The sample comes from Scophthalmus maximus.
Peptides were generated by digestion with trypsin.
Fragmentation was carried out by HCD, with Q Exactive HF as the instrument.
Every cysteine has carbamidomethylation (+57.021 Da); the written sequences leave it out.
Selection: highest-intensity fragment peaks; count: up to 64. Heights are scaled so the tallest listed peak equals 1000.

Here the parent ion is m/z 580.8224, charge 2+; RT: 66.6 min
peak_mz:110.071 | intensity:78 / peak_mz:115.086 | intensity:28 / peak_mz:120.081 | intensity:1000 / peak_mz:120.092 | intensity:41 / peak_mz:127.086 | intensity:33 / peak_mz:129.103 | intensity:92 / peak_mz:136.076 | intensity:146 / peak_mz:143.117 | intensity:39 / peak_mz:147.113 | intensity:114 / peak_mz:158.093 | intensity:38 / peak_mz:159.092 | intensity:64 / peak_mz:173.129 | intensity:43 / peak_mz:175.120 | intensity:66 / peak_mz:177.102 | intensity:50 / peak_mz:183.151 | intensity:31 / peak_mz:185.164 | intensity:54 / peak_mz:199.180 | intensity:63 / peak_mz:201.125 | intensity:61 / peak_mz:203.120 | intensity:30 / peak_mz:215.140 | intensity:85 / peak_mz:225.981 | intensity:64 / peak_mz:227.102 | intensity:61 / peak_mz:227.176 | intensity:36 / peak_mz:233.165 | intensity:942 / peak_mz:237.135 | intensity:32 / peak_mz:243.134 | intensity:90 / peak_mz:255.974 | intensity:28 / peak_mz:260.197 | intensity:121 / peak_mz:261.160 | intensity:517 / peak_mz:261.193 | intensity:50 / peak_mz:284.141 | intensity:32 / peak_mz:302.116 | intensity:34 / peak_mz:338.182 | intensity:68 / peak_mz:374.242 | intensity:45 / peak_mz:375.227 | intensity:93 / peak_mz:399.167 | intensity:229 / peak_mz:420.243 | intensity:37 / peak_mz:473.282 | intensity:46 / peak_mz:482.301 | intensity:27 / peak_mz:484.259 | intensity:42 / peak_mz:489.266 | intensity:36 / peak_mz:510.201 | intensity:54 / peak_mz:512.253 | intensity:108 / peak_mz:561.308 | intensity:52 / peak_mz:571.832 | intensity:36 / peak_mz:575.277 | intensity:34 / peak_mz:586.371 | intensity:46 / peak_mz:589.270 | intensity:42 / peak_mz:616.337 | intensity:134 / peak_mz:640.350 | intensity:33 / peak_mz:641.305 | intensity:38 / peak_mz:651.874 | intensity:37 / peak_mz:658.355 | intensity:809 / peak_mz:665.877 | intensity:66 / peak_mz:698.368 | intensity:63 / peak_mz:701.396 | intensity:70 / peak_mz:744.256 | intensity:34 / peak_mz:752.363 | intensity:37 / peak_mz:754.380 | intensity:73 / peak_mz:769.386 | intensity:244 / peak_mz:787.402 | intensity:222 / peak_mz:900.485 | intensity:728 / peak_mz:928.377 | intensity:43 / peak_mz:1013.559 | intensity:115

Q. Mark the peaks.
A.
- 120.081: F immonium
- 129.103: y1-H2O
- 147.113: y1
- 159.092: W immonium
- 199.180: int. LL-CO
- 215.140: int. LE-CO
- 227.102: int. EP
- 227.176: int. LL
- 233.165: a2
- 243.134: int. LE
- 260.197: y2
- 261.160: b2
- 284.141: int. PW
- 302.116: int. WD
- 374.242: b3
- 375.227: y3
- 399.167: int. PWD
- 512.253: int. PWDI
- 561.308: y4
- 640.350: y5-H2O
- 658.355: y5
- 769.386: y6-H2O
- 787.402: y6
- 900.485: y7
- 1013.559: y8

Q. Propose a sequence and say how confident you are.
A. FLLEPWDIK (0.99)